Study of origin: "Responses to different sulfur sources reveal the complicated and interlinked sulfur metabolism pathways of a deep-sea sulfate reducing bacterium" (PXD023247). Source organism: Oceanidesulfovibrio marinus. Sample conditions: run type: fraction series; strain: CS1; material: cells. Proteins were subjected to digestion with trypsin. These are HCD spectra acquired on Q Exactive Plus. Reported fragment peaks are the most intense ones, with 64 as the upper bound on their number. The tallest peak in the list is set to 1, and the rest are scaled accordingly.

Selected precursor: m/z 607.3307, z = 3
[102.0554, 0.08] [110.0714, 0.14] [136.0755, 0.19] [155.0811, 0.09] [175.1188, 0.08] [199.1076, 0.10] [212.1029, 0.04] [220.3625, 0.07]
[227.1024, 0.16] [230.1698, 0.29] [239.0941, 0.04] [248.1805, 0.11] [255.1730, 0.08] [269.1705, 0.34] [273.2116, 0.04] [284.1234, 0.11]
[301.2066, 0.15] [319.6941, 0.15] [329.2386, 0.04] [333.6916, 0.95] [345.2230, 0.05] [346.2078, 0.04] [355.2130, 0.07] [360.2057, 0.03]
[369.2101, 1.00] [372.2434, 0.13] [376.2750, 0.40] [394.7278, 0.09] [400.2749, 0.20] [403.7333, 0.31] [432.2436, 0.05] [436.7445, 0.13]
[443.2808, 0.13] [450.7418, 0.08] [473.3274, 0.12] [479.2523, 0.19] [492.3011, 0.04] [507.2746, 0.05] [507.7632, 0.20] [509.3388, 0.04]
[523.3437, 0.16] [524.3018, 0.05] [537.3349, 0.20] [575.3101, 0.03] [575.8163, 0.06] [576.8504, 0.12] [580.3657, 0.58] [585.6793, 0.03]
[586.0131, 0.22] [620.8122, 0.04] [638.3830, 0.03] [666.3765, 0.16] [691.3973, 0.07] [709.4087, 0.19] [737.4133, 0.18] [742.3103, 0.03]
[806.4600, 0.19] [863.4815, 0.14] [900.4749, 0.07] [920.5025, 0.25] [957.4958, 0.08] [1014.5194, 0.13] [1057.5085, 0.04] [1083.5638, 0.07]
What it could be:
- (tmt)-AVHEAYGGPEGFK(tmt): 0.99
PTMs: a TMT 6/10/11-plex tag on the N-terminus and a TMT 6/10/11-plex tag on K13; Formula: C78[13C]8H128N18[15N]2O23; Monoisotopic mass: 1818.9670 Da; Explained intensity: 80%; Backbone bonds with an ion: 12 of 12; Species: Oceanidesulfovibrio marinus; Neutral mass: 1818.970 Da; Peptide ends: one end was not made by the enzyme; Order not shown by the fragments: none
Ion assignments: 102.0554 [immonium E]; 110.0714 [immonium H]; 136.0755 [immonium Y]; 155.0811 [int(GP)]; 199.1076 [int(PE-CO)]; 212.1029 [int(GGP)]; 227.1024 [int(PE)]; 230.1698 [tag ion]; 269.1705 [b3++]; 273.2116 [a1+]; 284.1234 [int(GPE)]; 301.2066 [b1+]; 333.6916 [b4++]; 360.2057 [b5-H2O++]; 369.2101 [b5++]; 376.2750 [y1+]; 394.7278 [y5-H2O++]; 400.2749 [b2+]; 403.7333 [y5++]; 432.2436 [y6++]; 450.7418 [b6++]; 479.2523 [b7++]; 507.7632 [b8++]; 509.3388 [a3+]; 523.3437 [y2+]; 537.3349 [b3+]; 580.3657 [y3+]; 620.8122 [b10++]; 638.3830 [a4+]; 666.3765 [b4+]; 691.3973 [y4-H2O+]; 709.4087 [y4+]; 737.4133 [b5+]; 806.4600 [y5+]; 863.4815 [y6+]; 900.4749 [b6+]; 920.5025 [y7+]; 957.4958 [b7+]; 1014.5194 [b8+]; 1083.5638 [y8+]